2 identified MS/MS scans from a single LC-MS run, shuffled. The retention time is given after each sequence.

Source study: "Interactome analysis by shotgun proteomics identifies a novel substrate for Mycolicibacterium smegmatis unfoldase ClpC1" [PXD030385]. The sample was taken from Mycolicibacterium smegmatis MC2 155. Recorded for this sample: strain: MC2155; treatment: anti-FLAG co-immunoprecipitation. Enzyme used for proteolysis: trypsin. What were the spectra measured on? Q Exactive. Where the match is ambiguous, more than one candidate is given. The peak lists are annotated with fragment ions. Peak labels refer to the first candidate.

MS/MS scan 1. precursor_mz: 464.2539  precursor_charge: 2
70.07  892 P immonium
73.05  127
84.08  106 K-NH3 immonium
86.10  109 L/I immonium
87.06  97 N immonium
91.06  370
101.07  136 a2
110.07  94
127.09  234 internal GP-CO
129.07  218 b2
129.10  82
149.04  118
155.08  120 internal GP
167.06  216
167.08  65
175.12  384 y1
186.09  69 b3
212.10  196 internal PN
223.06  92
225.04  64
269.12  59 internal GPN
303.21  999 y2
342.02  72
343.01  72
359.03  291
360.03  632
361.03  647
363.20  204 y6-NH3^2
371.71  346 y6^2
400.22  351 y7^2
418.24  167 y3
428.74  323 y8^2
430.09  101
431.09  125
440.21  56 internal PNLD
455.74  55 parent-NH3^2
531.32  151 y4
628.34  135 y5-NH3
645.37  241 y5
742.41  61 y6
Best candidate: AGGPNLDKR
Confidence in the match: firm
Retention time: 21.1 min

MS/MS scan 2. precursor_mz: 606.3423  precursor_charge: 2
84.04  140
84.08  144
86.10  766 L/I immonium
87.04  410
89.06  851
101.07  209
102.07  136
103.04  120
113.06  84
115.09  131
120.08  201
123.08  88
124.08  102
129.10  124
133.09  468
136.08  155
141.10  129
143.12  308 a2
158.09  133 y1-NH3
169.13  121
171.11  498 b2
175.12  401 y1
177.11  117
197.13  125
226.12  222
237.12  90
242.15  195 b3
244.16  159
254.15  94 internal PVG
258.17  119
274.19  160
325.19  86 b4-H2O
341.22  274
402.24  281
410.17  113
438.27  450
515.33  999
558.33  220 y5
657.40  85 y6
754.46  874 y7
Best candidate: VAATDPVGLVNR
Confidence in the match: firm
Retention time: 84.8 min